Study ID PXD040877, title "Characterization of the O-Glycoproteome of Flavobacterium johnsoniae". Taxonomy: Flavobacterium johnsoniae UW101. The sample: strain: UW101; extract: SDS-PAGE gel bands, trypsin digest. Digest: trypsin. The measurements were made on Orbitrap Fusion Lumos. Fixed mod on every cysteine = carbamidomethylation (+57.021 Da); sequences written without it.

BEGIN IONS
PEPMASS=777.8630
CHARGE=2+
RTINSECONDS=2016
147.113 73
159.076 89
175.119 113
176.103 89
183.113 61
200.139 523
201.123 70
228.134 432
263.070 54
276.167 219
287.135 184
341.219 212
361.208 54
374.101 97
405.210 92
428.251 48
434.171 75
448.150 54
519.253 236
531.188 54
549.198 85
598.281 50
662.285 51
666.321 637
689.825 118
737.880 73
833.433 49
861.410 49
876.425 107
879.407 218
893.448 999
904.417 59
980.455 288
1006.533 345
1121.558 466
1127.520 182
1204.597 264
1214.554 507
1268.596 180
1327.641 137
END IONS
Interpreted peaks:
175.119,y1
276.167,y2
405.210,y3
519.253,y4
666.321,y5
893.448,y7
1006.533,y8
1121.558,y9
1268.596,y10
159.076,b2
287.135,b3
434.171,b4
549.198,b5
662.285,b6
876.425,y7-NH3
1204.597,y10-CH4SO
689.825,y11-H2O^2+
531.188,b5-H2O
598.281,b6-CH4SO
263.070,internal M[+15.9949]D
448.150,internal GQM[+15.9949]D
Peptide: TGQM[+15.9949]DINIFNETR
Estimated confidence: 0.99
Theoretical neutral mass: 1553.7144 Da; Explained intensity: 58%; Bond coverage: 10 of 12; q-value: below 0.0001; Protein match: Uncharacterized protein (Fjoh_0609, A5FMC3); Location: 219-231; Species: Flavobacterium johnsoniae
Likely co-fragmented peptide: NLISFTGGSSTEVDK [z=2] - y1 147.113, b2 228.134, b3 341.219, y3 361.208, b4 428.251, y9 879.407, y10 980.455, y11 1127.520, y12 1214.554, y13 1327.641